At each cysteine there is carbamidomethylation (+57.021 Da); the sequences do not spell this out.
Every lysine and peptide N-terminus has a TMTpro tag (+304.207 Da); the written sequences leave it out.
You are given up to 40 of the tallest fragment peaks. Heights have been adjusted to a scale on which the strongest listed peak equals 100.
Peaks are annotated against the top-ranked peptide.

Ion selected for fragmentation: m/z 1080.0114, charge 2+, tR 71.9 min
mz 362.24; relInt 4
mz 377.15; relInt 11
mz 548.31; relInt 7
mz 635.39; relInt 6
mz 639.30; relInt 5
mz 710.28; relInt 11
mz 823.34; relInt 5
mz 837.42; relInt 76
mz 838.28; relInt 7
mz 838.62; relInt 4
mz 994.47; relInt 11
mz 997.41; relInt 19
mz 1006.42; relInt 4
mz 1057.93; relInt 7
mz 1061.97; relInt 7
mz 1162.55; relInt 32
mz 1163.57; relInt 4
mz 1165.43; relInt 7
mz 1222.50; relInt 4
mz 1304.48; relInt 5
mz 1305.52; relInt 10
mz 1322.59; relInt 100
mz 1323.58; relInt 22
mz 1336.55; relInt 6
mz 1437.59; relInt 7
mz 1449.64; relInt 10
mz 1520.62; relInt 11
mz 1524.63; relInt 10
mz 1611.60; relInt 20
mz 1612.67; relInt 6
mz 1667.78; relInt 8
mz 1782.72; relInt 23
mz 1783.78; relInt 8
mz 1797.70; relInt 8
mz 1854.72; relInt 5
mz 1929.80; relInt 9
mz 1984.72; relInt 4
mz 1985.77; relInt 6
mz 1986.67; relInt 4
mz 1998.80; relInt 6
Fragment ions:
y3 +TTR: 377.15
y5 +FD: 639.30
y6 +A: 710.28
y7 +L: 823.34
y9 +GN: 994.47
y11 +PA: 1162.55
y12 +C: 1322.59
y13 +D: 1437.59
y14 +S: 1524.63
y15 +S: 1611.60
y16 +W: 1797.70
b1 +G: 362.24
b2 +W: 548.31
b3 +S: 635.39
b5 +SD: 837.42
b6 +C: 997.41
b8 +PA: 1165.43
b9 +G: 1222.50
b10 +N: 1336.55
b11 +L: 1449.64
b12 +A: 1520.62
b13 +F: 1667.78
b14 +D: 1782.72
b16 +TT: 1984.72
y12-H2O: 1304.48
y12-NH3: 1305.52
b5 iso1: 838.28
y11 iso1: 1163.57
y12 iso1: 1323.58
y15 iso1: 1612.67
b14 iso1: 1783.78
b16 iso1: 1985.77
Peptide call: GWSSDCPAGNLAFDTTR (confidence 99%)
Modified residues: only the fixed ones; Formula: C86[13C]7H140N24[15N]2O31S; Error: +0.4 ppm; Share of listed intensity explained: 92%; Bond coverage: 14 of 16; From protein: Large secreted protein (KY5_7925, A0A291QN84); Species: Streptomyces formicae; Precursor neutral mass: 2158.008 Da; Order taken from the database: P7-A8

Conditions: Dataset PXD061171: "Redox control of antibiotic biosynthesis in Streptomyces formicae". Species of origin: Streptomyces formicae. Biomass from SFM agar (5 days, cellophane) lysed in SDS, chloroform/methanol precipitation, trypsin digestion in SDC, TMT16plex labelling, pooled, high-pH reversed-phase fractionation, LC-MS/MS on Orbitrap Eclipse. The sample: material: whole-cell biomass; medium: SFM agar; time: 5 days growth. Digestion: trypsin. The mass spectrometer used was Orbitrap Eclipse, with CID as the fragmentation method. The fragment scans are low resolution (about ±0.5 m/z).